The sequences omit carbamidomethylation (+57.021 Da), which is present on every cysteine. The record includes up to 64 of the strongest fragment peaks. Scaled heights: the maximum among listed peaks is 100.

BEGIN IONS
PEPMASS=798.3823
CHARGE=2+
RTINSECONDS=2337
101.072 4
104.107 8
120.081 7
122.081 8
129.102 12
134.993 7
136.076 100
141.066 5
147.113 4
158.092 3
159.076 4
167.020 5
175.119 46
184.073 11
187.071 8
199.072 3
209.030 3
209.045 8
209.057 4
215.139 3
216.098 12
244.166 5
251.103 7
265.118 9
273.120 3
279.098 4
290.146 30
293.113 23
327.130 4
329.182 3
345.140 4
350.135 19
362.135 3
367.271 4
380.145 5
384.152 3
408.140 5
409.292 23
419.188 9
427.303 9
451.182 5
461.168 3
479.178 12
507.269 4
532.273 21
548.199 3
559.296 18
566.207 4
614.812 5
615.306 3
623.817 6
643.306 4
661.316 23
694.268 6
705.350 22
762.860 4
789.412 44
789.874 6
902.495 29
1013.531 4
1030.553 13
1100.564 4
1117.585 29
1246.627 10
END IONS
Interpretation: ADYESQIKELEDR
Confidence: confident, 99%
Also possible: none found
Mods: none | Molecular formula: C67H106N18O27 | Calculated monoisotopic mass: 1594.7475 Da | Explained intensity: 82% | Cleavages seen: 12 of 12 | Residues the ladder does not order: none
Marked peaks:
immonium Q: 101.072
immonium Y: 136.076
y1-17: 158.092
a2: 159.076
y1: 175.119
b2: 187.071
internal SQ: 216.098
internal DY-28: 251.103
internal YE-28: 265.118
y2-17: 273.120
internal DY: 279.098
y2: 290.146
internal YE: 293.113
internal ESQ-18: 327.130
internal SQI: 329.182
internal ESQ: 345.140
b3: 350.135
internal YES-18: 362.135
internal YES: 380.145
internal DYE: 408.140
y3: 419.188
a4: 451.182
b4-18: 461.168
b4: 479.178
y8-17^2+: 507.269
y4: 532.273
b5-18: 548.199
y9^2+: 559.296
b5: 566.207
y10-18^2+: 614.812
y10-17^2+: 615.306
y10^2+: 623.817
y5-18: 643.306
y5: 661.316
b6: 694.268
y11^2+: 705.350
y12^2+: 762.860
y6: 789.412
precursor-17^2+: 789.874
y7: 902.495
y8-17: 1013.531
y8: 1030.553
y9-17: 1100.564
y9: 1117.585
y10: 1246.627

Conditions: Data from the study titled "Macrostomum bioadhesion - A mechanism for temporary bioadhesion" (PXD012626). Sample: Macrostomum lignano. Experimental condition: strain: DV1. Cleaved with trypsin. For these measurements the instrument was Q Exactive and fragmentation was done by HCD.